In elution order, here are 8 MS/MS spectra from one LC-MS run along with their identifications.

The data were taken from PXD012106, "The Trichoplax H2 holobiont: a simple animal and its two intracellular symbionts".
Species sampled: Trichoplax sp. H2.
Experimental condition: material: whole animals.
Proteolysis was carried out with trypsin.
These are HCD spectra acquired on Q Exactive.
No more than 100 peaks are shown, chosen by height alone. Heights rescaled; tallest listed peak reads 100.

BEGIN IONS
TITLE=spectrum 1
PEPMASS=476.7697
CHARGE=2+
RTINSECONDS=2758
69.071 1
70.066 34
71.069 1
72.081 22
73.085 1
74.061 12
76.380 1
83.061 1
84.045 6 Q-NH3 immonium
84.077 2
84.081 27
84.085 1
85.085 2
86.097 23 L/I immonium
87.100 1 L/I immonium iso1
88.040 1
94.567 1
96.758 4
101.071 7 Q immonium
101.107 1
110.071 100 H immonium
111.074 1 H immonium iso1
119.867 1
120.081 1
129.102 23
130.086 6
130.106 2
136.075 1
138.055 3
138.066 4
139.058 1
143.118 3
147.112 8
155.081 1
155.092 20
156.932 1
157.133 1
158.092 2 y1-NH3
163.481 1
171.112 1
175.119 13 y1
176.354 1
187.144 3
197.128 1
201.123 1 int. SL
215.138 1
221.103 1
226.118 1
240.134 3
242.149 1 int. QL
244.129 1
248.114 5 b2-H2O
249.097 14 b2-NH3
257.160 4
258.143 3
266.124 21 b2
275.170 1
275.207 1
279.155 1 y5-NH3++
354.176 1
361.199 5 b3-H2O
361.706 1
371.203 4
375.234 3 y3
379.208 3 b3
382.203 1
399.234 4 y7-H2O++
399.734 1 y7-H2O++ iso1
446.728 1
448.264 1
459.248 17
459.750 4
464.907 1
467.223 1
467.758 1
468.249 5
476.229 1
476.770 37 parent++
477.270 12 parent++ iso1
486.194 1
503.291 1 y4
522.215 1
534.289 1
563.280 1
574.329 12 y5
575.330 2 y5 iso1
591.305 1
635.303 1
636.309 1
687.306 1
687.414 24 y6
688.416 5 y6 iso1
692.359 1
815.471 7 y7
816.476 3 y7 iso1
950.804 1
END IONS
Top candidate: HQLAQSLR
Chance of being right: 0.99
Next best: none in contention
Bonds covered: 6 of 7
Order not shown by the fragments: S6-L7

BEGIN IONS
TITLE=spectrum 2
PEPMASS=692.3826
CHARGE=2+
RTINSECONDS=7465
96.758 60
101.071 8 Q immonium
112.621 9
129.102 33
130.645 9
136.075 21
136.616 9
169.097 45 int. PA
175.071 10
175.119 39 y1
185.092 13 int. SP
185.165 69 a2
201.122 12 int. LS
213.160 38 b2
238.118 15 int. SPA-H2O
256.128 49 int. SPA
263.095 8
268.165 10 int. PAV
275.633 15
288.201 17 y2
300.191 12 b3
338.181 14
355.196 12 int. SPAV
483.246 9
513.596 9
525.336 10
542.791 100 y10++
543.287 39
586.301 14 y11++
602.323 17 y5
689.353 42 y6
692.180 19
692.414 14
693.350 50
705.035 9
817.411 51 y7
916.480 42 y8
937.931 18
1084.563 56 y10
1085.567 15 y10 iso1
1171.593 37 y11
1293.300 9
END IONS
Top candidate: VLSPAVQSGQELR
Chance of being right: 0.99
Next best: none in contention
Bonds covered: 8 of 12
Order not shown by the fragments: V1-L2, P4-A5, G9-E11

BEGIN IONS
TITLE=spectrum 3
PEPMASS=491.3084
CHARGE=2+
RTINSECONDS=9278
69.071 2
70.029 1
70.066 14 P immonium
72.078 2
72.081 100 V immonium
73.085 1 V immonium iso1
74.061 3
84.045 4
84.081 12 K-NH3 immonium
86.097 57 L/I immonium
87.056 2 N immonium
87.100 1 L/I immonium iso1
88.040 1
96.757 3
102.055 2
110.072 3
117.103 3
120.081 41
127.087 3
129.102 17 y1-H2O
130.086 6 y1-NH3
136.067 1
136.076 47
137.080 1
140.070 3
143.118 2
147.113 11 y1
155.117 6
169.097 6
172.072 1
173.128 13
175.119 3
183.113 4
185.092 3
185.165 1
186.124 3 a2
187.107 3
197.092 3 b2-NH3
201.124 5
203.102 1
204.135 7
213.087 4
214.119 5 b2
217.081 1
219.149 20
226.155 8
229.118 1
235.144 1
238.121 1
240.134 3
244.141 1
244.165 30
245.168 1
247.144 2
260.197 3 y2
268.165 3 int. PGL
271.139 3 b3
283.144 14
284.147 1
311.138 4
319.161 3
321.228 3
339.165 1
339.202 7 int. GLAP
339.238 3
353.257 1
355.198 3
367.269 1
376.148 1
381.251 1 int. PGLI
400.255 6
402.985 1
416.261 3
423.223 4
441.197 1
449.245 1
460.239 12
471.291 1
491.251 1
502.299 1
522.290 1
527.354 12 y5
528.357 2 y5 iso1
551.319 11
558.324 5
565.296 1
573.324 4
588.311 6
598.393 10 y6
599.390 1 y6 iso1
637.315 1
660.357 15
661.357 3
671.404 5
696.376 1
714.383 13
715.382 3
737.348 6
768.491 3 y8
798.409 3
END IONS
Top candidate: VNGLAPGLIK
Chance of being right: 0.99
Next best: none in contention
Bonds covered: 6 of 9
Order not shown by the fragments: V1-N2, P6-L8
Further peaks fit a co-eluting peptide: KPLPDYVSISEPK [z=3] - b2 226.155, y2 244.165, b3 339.238, y4 460.239, b5 551.319, y5 573.324, y6 660.357, b6 714.383

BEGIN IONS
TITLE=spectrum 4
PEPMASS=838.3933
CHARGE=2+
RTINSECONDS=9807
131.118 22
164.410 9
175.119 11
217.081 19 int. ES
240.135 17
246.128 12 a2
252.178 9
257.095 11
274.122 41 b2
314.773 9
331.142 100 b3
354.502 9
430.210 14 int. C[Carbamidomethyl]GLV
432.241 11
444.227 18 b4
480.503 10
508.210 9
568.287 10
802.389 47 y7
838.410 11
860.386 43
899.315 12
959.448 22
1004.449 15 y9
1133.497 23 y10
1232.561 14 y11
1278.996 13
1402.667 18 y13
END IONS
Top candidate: LC[Carbamidomethyl]GLVESDPDDQSLK
Chance of being right: 0.90
Next best: none in contention
Bonds covered: 6 of 14
Order not shown by the fragments: L1-C2, S7-D8, P9-K15

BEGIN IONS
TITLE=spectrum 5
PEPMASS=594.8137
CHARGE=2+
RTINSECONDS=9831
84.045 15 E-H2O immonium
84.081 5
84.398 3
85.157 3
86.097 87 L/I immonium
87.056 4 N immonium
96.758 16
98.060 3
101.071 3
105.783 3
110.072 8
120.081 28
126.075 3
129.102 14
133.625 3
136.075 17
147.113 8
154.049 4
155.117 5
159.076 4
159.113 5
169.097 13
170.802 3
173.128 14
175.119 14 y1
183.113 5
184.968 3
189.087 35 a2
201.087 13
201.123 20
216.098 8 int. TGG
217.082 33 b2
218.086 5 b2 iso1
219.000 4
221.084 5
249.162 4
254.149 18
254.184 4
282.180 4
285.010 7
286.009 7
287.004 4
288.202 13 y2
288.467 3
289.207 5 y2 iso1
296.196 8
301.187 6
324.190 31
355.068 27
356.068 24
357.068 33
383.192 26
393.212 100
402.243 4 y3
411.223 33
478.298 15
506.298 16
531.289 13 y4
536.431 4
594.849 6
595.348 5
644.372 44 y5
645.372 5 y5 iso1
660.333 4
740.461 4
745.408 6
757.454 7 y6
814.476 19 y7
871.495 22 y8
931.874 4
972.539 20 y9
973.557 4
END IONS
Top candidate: SETGGILENLR
Chance of being right: 0.99
Next best: none in contention
Bonds covered: 9 of 10
Order not shown by the fragments: S1-E2

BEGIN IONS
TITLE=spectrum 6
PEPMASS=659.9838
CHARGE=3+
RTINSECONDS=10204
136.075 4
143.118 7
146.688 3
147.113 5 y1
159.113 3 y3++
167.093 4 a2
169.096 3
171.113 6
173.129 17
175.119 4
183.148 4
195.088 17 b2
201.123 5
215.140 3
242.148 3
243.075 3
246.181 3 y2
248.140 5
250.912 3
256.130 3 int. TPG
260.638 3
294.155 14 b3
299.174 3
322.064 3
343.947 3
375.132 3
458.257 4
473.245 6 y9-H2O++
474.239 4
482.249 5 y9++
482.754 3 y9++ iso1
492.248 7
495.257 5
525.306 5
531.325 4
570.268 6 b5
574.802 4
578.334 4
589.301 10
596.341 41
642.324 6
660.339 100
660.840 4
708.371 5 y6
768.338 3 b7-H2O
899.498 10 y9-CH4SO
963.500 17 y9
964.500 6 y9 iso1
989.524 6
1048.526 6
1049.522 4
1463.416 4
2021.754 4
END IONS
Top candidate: GHVFEESQTPGTPM[Oxidation]FAVK
Chance of being right: 0.90
Next best: none in contention
Bonds covered: 8 of 17
Order not shown by the fragments: G1-H2, F4-E5, E6-T9, P10-T12, P13-F15

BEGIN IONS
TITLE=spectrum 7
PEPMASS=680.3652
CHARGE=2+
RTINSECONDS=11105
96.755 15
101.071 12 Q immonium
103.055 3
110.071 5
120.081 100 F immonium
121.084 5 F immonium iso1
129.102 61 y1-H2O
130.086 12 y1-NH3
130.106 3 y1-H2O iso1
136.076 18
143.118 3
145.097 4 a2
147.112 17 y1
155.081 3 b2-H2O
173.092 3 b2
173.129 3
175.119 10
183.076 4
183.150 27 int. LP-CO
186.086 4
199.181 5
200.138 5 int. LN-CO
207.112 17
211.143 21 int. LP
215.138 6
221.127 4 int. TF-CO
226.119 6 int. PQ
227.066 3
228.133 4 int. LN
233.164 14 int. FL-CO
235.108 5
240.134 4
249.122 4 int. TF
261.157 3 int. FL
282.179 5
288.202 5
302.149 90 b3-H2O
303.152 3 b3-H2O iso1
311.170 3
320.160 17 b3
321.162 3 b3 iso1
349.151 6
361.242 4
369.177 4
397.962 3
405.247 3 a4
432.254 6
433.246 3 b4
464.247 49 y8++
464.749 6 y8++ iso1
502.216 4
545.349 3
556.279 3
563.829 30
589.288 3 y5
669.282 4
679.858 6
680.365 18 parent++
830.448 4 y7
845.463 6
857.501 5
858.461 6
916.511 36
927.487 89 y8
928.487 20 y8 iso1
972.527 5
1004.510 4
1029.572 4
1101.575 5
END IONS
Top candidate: ATFLPQLNQAEK
Chance of being right: 0.95
Next best: none in contention
Bonds covered: 6 of 11
Order not shown by the fragments: A1-T2, Q6-L7, N8-E11

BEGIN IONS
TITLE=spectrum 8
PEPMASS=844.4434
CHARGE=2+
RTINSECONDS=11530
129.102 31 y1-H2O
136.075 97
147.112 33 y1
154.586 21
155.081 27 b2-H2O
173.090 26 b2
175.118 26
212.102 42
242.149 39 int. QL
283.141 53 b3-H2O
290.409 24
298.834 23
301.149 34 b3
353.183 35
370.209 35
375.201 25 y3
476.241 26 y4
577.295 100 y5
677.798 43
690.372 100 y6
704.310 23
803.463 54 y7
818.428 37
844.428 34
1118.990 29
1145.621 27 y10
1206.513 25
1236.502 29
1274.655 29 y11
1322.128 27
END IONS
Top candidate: ATQLENDLILTTNNK
Chance of being right: 0.99
Next best: none in contention
Bonds covered: 10 of 14
Order not shown by the fragments: A1-T2, N6-L8